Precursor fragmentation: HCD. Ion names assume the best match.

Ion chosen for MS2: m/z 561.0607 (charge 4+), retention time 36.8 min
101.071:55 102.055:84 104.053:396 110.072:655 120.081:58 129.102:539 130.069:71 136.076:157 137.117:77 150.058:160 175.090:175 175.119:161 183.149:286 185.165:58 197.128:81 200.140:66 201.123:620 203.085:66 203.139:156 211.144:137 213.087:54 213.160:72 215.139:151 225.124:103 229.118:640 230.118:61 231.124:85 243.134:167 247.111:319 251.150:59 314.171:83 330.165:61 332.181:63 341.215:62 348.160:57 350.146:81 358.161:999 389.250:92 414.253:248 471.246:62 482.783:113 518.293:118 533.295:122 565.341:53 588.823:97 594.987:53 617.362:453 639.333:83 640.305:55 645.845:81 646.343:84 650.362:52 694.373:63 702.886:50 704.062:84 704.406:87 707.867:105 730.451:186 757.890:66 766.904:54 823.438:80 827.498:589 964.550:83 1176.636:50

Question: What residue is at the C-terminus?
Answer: Residue: arginine (R).

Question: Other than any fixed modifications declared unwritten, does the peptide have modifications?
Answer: No, none to report.

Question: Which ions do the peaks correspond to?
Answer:
m/z 175.119: y1+
m/z 389.250: y3+
m/z 518.293: y4+
m/z 617.362: y5+
m/z 730.451: y6+
m/z 827.498: y7+
m/z 414.253: y7++
m/z 964.550: y8+
m/z 482.783: y8++
m/z 1176.636: y10+
m/z 588.823: y10++
m/z 645.845: y11++
m/z 766.904: y13++
m/z 594.987: y15+++
m/z 704.062: y18+++
m/z 203.085: b2+
m/z 533.295: b9++
m/z 639.333: b11++
m/z 707.867: b12++
m/z 175.090: a2+
m/z 183.149: internal PI-CO
m/z 185.165: internal IV-CO
m/z 197.128: internal TL-H2O
m/z 200.140: internal AK
m/z 201.123: internal VE-CO
m/z 211.144: internal PI
m/z 213.087: internal PD
m/z 213.160: internal IV
m/z 215.139: internal TL
m/z 225.124: internal LE-H2O
m/z 229.118: internal VE
m/z 243.134: internal LE
m/z 251.150: internal HL
m/z 330.165: internal VET
m/z 350.146: internal PDH
m/z 102.055: immonium E
m/z 104.053: immonium M
m/z 110.072: immonium H
m/z 646.343: y11++ 13C

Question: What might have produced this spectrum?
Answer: MAKKHLEINPDHPIVETLR
Reliability: 99%
Runners-up: none found

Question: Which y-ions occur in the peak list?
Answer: y1, y3, y4, y5, y6, y7, y8, y10, y11, y13, y15 and y18.